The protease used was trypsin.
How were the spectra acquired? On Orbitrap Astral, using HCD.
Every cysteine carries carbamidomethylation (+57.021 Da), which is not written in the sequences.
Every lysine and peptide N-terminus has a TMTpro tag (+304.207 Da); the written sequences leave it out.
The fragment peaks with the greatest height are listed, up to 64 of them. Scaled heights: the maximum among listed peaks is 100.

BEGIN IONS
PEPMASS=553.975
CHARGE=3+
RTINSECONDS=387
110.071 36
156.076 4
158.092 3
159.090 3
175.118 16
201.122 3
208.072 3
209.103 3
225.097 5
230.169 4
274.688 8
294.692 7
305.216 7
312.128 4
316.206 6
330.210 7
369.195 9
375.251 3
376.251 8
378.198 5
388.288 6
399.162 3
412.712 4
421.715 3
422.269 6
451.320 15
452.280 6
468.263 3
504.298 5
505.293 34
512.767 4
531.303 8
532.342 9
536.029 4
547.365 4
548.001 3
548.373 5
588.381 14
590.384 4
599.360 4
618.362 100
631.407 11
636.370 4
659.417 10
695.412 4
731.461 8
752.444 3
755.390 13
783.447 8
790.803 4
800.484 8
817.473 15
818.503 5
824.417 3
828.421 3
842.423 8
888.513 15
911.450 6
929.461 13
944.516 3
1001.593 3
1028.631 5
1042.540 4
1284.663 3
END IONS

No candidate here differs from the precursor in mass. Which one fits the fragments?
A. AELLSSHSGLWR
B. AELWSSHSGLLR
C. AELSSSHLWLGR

AELLSSHSGLWR, candidate A. Counting the matched b and y ions gives 12 for A, 5 for B and 6 for C.

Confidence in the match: secure
Labelled peaks: 110.071 (immonium H), 505.293 (b2), 175.118 (y1), 929.461 (y8), 755.390 (y6), 369.195 (y6-H2O 2+), 842.423 (y7), 800.484 (b5-H2O), 531.303 (y4), 376.251 (b1), 731.461 (b4), 305.216 (intact tag), 911.450 (y8-H2O), 378.198 (y6 2+), 590.384 (a3), 1042.540 (y9), 412.712 (y7-H2O 2+), 312.128 (internal SSH), 512.767 (y9-H2O 2+), 824.417 (y7-H2O), 158.092 (y1-NH3), 421.715 (y7 2+), 1284.663 (y11), 159.090 (immonium W), 399.162 (internal SSHS)